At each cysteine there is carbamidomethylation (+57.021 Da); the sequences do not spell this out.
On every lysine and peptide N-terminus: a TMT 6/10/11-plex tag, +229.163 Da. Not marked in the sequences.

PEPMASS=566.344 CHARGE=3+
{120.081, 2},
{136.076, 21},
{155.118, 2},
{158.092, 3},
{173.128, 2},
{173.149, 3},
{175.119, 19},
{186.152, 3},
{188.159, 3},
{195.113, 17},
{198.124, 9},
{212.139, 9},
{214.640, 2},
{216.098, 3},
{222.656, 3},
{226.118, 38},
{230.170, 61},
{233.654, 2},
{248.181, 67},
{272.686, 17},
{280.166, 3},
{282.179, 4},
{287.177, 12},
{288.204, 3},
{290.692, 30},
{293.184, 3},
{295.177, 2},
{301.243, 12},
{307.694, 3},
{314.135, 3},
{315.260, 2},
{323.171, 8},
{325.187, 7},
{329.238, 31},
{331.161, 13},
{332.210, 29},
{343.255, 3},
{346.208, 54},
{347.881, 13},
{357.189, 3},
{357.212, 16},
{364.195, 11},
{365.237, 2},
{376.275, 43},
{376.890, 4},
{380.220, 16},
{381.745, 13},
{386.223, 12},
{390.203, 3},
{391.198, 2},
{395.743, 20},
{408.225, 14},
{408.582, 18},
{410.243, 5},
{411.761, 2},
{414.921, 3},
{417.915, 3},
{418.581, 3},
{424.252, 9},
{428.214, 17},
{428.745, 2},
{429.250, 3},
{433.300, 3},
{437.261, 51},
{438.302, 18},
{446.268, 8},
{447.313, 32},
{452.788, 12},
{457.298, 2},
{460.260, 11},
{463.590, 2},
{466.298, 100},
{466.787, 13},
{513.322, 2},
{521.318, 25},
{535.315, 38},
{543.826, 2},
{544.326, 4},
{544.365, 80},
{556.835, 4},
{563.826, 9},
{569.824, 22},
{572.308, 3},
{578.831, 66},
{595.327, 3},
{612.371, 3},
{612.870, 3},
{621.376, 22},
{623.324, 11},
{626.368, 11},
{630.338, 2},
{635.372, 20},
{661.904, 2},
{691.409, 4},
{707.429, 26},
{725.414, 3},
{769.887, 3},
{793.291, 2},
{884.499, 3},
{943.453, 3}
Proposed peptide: VHPQVTVYPAK - very strong
Modified residues: only the fixed ones
Intensity explained: 43%
Cleavages seen: 10 of 10
Protein match: HLA class II histocompatibility antigen, DR beta 3 chain (HLA-DRB3, P79483)
Protein positions: 124-134
Precursor neutral mass: 1696.010 Da
Stretches of unproven order: none
Peak identities:
y1	376.275
y2	447.313
y3	544.365
y3²⁺	272.686
y4	707.429
b1	329.238
b2	466.298
b2²⁺	233.654
b3²⁺	282.179
b4	691.409
b4²⁺	346.208
b5²⁺	395.743
b6²⁺	446.268
b6-H2O²⁺	437.261
a1	301.243
a2	438.302
internal-PQV	325.187
imm. Y	136.076
tag ion	230.170

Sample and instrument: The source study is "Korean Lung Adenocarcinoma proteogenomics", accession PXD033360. The sample analysed here came from Homo sapiens. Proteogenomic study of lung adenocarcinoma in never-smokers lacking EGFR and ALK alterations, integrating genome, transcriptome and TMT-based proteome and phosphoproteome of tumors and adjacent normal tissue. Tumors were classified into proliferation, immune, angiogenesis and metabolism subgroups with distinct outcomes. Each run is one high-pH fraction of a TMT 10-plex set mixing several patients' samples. The sample: material: lung tissue; clinical group: never-smoker lung adenocarcinoma without EGFR or ALK alteration; extract: tryptic peptides, high-pH reversed-phase fraction, global proteome; fraction: 4. Digested with trypsin. Acquisition: HCD on Q Exactive.